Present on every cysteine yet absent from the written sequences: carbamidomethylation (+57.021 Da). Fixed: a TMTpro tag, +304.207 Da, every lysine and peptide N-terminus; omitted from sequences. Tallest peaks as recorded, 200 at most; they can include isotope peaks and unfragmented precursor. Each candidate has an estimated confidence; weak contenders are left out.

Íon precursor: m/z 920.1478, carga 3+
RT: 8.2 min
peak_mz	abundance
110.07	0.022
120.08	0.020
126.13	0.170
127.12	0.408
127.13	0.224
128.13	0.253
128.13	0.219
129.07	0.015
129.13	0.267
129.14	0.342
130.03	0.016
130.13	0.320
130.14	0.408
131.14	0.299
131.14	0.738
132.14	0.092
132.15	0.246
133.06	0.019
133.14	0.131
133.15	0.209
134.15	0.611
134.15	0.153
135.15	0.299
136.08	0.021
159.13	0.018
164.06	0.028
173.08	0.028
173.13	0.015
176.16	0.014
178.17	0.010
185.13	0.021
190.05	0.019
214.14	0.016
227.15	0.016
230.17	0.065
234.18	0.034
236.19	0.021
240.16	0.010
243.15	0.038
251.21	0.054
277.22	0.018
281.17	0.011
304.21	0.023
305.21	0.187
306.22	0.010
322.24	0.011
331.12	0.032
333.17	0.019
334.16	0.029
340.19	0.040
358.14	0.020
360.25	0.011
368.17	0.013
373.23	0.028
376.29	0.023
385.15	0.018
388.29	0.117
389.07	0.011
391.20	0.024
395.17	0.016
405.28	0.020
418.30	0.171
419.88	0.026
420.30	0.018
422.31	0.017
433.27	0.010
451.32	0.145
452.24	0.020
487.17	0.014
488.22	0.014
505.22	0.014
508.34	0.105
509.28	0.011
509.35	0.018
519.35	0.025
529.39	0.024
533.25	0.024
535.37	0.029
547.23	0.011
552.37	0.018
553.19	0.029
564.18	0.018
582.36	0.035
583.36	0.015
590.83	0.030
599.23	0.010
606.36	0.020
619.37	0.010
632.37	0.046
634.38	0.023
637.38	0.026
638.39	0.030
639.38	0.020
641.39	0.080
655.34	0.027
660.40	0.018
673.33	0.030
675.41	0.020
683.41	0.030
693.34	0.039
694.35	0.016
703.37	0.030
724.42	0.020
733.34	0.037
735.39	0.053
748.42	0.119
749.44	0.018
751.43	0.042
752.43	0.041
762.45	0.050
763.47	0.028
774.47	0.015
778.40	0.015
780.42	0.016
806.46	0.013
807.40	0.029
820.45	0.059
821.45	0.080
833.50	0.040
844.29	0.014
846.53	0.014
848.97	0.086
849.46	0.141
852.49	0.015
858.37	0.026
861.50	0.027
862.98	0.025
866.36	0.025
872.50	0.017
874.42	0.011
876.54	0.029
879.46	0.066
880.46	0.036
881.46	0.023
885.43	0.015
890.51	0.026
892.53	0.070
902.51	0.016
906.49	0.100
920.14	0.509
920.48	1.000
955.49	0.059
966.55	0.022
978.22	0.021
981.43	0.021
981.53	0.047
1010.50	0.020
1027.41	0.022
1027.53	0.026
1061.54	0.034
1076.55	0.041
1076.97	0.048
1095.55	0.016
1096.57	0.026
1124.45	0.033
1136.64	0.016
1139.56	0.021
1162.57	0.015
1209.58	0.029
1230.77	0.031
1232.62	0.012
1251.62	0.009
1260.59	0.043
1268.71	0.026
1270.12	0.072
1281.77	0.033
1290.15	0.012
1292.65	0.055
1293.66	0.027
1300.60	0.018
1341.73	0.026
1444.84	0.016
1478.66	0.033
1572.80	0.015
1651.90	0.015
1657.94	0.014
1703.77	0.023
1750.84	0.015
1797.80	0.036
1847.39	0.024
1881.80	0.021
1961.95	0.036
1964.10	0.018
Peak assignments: imm. F (120.08), reporter ion (126.13), reporter ion (127.12), reporter ion (127.13), reporter ion (128.13), reporter ion (128.13), reporter ion (129.13), reporter ion (129.14), reporter ion (130.13), reporter ion (130.14), reporter ion (131.14), reporter ion (131.14), reporter ion (132.14), reporter ion (132.15), reporter ion (133.14), reporter ion (133.15), reporter ion (134.15), reporter ion (134.15), reporter ion (135.15), imm. Y (136.08), cleaved tag (305.21), cleaved tag M+1 (306.22), int(TDN) (331.12), b(1) (418.30), y(1) (451.32), y(2) (508.34), y(2) M+1 (509.35), b(2) (519.35), int(NMFC) (553.19), y(3)-H2O (619.37), y(6)-H2O++ (632.37), b(3) (634.38), y(3) (637.38), y(6)++ (641.39), y(4)-NH3 (735.39), b(4) (748.42), y(8)++ (751.43), y(5) (849.46), b(5) (879.46), b(11)++ (955.49), b(13)++ (1061.54), y(15)-NH3++ (1162.57), y(6) (1281.77), y(7) (1444.84)
Top candidate: ITDNMFCAGYKPDEGK, very high
Mods: only the fixed ones
Theoretical neutral mass: 2757.4288 Da
Explained intensity: 58%
Cleavages seen: 12 of 15
Protein: Prothrombin (F2, P00734)
Protein's organism: Homo sapiens

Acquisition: Sample from Homo sapiens. The sample: run type: fraction series; material: spinal cord tissue; extract: high-pH reversed-phase peptide fraction; fraction: 05. Protease used: trypsin. Spectra from Orbitrap Astral, fragmentation method HCD.